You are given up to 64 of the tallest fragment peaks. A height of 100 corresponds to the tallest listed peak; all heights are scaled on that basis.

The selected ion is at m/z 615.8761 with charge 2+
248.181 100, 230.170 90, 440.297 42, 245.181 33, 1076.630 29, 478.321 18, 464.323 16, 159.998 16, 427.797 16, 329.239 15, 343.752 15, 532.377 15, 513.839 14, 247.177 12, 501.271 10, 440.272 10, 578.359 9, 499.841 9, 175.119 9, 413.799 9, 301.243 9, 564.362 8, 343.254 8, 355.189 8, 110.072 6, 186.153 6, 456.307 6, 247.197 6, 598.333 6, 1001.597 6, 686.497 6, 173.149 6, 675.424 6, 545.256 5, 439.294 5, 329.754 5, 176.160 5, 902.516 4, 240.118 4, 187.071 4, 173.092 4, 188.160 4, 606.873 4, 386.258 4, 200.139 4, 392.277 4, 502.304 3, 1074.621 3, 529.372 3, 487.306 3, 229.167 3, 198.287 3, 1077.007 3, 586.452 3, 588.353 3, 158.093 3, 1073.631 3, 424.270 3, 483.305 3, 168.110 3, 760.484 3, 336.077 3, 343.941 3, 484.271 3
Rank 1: (+229.16)-VK(+229.16)PATAEG (99%)
PTMs: a TMT 6/10/11-plex tag on the N-terminus and a TMT 6/10/11-plex tag on K2 | Chemical formula: C49[13C]8H97N11[15N]2O16 | Share of listed intensity explained: 29% | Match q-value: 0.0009 | Source protein: Cell division topological specificity factor (minE, Q31PU2) | Protein positions: 84-91 | Neutral mass: 1229.738 Da | Residues whose order the peaks leave open: P3-A4
Fragment annotation:
- 230.170: cleaved tag
- 478.321: b5 2+
- 427.797: b4 2+
- 329.239: b1
- 513.839: b6 2+
- 578.359: b7 2+
- 301.243: a1
- 686.497: b2
- 545.256: y6
- 902.516: y7
- 187.071: y2-H2O
- 606.873: precursor-H2O 2+

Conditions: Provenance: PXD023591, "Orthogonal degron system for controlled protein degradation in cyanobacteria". Organism(s): Synechococcus elongatus PCC 7942 = FACHB-805. Acetone precipitation, TFE-assisted reduction/alkylation, trypsin/LysC digestion, C18 StageTip cleanup, TMT labelling and pooling; nanoLC C18 125-min gradient on Q Exactive HF-X, top-15 HCD DDA. Recorded for this sample: strain: PCC 7942; method: TMT labelling, nanoLC-MS/MS Q Exactive HF-X, HCD DDA; mixed conditions: uninduced, 2 h induced, 4 h induced degron system (3 replicates each). Peptides were generated by digestion with trypsin.